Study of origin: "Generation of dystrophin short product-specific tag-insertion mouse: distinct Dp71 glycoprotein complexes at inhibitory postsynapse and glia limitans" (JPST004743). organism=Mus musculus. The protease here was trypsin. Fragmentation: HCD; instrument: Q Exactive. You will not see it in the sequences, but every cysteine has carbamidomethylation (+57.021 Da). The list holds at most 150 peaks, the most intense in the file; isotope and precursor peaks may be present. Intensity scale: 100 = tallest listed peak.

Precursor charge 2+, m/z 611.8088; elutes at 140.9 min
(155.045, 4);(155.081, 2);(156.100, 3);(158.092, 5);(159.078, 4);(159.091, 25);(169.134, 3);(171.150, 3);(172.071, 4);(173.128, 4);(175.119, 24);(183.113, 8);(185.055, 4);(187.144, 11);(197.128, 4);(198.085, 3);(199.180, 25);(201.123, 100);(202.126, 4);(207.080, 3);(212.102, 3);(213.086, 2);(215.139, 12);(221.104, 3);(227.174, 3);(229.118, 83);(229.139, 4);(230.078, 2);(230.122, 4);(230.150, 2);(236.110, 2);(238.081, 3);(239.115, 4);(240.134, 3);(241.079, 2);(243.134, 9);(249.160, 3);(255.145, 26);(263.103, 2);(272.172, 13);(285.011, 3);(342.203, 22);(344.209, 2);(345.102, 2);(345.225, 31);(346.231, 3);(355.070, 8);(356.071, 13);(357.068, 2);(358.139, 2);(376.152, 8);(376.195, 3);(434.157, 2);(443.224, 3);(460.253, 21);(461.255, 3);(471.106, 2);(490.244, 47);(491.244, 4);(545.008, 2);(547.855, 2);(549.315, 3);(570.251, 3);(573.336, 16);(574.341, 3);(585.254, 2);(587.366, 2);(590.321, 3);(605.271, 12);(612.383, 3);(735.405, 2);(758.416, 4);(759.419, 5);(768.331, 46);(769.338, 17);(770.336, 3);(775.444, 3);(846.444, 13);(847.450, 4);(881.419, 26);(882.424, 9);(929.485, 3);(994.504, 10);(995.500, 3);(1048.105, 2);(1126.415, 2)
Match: DLLIYDSMPR (prob. 99%)
Mods: none
Matched intensity: 59%
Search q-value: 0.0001
Protein match: Beta-1-syntrophin (Sntb1, Q99L88)
Measured neutral mass: 1221.603 Da
Labelled peaks:
y1-NH3: 158.092
y1: 175.119
internal LL-CO: 199.180
a2: 201.123
a2 isotope: 202.126
internal LL: 227.174
b2: 229.118
b2 isotope: 230.122
y2-NH3: 255.145
y2: 272.172
b3: 342.203
y4: 490.244
y4 isotope: 491.244
y5: 605.271
y6: 768.331
y6 isotope: 769.338
y6 2nd isotope: 770.336
y7: 881.419
y7 isotope: 882.424
y8: 994.504
y8 isotope: 995.500